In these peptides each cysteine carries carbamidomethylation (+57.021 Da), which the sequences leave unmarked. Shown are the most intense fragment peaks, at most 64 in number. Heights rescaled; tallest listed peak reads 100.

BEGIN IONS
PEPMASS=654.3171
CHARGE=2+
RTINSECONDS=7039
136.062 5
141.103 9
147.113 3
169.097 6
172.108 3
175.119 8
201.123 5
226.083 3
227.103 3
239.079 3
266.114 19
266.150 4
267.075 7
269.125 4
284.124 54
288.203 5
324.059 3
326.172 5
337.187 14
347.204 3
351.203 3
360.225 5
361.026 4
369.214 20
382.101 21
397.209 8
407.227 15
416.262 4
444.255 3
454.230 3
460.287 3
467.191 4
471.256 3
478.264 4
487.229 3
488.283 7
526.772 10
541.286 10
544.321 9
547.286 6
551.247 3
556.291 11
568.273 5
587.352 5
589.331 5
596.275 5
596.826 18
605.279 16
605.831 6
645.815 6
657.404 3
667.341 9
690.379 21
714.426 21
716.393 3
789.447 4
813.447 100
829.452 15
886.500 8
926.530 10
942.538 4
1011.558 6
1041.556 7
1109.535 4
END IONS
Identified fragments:
147.113 → y1+
360.225 → y3+
488.283 → y4+
587.352 → y5+
716.393 → y6+
813.447 → y7+
407.227 → y7++
926.530 → y8+
1041.556 → y9+
267.075 → b2+
382.101 → b3+
471.256 → y4-NH3+
169.097 → b2-H3PO4+
284.124 → b3-H3PO4+
397.209 → b4-H3PO4+
239.079 → a2+
227.103 → internal PE
326.172 → internal DIP
454.230 → internal PEVQ
568.273 → internal PEVQN
667.341 → internal PEVQNV
Best candidate: S[+79.9663]VDIPEVQNVK
Estimated probability: 99%
PTMs: phosphorylation on S1; Formula: C53H91N14O22P; Monoisotopic mass: 1306.6170 Da; Matched intensity: 47%; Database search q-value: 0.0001; Protein match: Microtubule-actin cross-linking factor 1, isoforms 6/7 (Macf1, Q69ZZ9); Position in protein: 200-210

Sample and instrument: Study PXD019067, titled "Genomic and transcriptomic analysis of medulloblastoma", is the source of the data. Material from Mus musculus was analysed. Sample details: material: cerebellar neural progenitor cells (primary culture); extract: phosphopeptides. The digesting enzyme was trypsin. Instrument of acquisition: LTQ Orbitrap Elite.